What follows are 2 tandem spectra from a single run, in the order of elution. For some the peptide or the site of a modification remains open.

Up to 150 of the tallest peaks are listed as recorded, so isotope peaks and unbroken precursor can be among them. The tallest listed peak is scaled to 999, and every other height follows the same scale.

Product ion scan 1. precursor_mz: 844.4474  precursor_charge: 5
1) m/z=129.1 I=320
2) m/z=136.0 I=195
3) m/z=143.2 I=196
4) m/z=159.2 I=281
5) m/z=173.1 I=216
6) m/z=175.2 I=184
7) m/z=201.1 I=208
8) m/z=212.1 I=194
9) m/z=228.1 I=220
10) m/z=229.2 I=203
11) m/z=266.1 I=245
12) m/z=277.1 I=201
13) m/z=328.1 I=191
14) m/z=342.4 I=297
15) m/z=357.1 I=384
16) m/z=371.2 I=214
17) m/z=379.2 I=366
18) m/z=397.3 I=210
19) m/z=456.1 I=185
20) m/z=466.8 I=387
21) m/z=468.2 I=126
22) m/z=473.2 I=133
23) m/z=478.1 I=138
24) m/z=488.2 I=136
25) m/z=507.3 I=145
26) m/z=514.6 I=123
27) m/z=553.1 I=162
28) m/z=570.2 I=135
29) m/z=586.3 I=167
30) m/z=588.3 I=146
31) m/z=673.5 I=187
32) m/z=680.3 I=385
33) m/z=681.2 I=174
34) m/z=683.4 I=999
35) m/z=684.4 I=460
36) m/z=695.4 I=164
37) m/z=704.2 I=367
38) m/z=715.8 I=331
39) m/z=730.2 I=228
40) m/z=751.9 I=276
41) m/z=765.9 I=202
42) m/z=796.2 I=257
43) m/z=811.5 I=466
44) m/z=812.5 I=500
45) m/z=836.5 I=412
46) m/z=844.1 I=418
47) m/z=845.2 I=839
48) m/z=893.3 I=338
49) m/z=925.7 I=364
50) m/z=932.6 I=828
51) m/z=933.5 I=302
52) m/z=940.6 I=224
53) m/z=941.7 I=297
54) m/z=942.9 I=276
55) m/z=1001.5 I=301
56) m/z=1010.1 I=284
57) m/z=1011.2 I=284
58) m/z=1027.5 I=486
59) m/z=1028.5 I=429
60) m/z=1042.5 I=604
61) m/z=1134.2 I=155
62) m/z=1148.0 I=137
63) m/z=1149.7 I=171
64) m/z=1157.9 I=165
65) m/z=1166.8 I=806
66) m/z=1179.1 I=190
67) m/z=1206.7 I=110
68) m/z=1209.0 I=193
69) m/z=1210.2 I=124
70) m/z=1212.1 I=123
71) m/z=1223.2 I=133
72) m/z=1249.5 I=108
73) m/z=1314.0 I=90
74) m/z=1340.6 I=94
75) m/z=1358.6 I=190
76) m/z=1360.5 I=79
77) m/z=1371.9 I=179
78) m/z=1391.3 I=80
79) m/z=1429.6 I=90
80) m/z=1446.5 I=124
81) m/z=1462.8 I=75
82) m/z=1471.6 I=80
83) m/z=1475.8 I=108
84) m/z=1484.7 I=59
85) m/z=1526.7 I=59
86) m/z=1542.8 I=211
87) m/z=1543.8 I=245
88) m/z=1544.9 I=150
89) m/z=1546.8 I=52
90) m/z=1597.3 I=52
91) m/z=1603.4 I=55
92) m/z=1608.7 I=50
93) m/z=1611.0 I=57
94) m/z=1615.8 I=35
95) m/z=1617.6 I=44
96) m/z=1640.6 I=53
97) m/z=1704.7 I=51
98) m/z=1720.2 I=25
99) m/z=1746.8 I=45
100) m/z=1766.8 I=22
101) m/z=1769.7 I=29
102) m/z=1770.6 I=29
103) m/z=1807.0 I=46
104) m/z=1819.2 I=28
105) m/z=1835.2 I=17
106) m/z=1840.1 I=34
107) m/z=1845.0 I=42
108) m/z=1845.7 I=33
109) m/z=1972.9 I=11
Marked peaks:
y_1 +R 175.2
y_3(2+) +VA 173.1
y_4 +Q 473.2
y_5 +L 586.3
y_6 +P 683.4
y_6(2+) 342.4
y_7 +Q 811.5
y_8 +E 940.6
y_9 +S 1027.5
b_2 +IN 228.1
b_3 +E 357.1
b_13 1358.6
b_13(2+) 680.3
b_14 +L 1471.6
b_15 +A 1542.8
b_33(3+) 1179.1
y_3-NH3 328.1
y_14-NH3 1608.7
b_13-H2O 1340.6
imm W 159.2
y_6 iso1 684.4
b_15 iso1 1543.8
Best hit: INELTGIKESDTGLAPPALWDLAADKQTLQSEQPLQVAR with an M+1 precursor
Certainty: 70%
Next best: INELTGIKESDTGLAPPALWDLAADKQ(deam)TLQSEQPLQVAR 5%
Precursor neutral mass: 4217.201 Da (M+1 peak)

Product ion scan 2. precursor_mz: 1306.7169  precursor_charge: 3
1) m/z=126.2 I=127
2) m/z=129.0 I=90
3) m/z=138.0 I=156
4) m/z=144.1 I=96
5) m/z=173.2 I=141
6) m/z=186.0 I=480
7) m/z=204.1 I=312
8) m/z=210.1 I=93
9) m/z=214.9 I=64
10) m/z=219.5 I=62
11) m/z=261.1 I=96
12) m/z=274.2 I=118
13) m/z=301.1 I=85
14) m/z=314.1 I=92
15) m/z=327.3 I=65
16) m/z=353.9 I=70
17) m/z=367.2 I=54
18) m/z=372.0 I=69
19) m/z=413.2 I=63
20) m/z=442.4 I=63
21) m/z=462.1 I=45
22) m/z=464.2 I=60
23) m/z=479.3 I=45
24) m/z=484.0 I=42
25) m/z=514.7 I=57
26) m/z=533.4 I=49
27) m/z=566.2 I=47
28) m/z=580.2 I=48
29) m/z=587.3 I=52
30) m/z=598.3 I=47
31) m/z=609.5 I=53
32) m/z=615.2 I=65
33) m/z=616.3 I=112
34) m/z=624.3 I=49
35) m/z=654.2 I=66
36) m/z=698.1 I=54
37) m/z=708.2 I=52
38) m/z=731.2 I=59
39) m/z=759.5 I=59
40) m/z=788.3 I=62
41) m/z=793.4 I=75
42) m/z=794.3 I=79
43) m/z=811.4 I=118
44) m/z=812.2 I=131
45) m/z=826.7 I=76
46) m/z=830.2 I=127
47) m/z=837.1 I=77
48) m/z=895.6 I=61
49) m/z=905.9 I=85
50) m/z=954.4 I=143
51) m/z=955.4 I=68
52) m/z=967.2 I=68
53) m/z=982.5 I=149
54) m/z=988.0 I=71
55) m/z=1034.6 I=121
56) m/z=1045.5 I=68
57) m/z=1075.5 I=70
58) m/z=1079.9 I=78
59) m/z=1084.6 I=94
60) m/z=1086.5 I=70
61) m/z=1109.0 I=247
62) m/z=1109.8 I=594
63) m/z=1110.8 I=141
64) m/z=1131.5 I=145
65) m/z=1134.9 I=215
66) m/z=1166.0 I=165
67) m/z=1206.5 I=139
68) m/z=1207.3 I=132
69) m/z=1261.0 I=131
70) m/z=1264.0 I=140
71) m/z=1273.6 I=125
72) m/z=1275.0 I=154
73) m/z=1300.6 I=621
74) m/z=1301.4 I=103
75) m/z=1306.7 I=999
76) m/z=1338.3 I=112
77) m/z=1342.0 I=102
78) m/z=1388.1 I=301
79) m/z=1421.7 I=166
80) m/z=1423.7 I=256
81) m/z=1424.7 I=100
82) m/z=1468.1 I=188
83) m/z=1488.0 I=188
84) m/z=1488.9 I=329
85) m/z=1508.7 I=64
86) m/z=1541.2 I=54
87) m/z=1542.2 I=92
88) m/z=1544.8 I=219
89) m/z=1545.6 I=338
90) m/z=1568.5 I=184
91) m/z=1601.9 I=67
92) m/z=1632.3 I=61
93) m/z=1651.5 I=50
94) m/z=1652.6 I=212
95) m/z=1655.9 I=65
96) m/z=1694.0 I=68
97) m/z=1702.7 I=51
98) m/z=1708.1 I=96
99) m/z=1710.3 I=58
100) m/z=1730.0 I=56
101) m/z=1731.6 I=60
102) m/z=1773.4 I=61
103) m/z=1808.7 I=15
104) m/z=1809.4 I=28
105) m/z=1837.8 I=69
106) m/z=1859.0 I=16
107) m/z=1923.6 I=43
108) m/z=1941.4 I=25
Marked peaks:
y_9 1131.5
y_9(2+) 566.2
y_13 1541.2
y_19(2+) 1109.0
y_20(2+) +I 1166.0
y_22(2+) +CI 1273.6
y_24(2+) +LD 1388.1
y_25(2+) +A 1423.7
y_26(2+) +E 1488.0
y_27(2+) +L 1544.8
y_29(2+) +TL 1651.5
y_32(2+) +SGV 1773.4
y_33(2+) +A 1808.7
b_3 +EGN 301.1
b_4 +A 372.0
b_7 +SGV 615.2
y_1-H2O 129.0
y_8-H2O(2+) 479.3
b_7-NH3 598.3
b_9-H2O 811.4
a_7 587.3
Best hit: EGNASGVTLLEALDCIIPPQRPTAKPLRLPLQDVYK with an M+2 precursor
Certainty: 75%
Next best: EGNASGVTLLEALDCIIPPQ(deam)RPTAKPLRLPLQDVYK with an M+1 precursor 15%
From protein: Elongation factor 1-alpha, oocyte form (eef1ao, P17507)
Residues: 220-255
Organism: Xenopus laevis
Precursor neutral mass: 3917.129 Da (M+2 peak)

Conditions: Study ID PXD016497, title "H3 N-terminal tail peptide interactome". Sample from Xenopus laevis. The sample: material: egg extract; extract: biotinylated H3.3 N-terminal tail peptide pull-down, streptavidin beads. Peptides were generated by digestion with trypsin. Instrument: Orbitrap Fusion, HCD. MS2 resolution: low (0.5 m/z tolerance).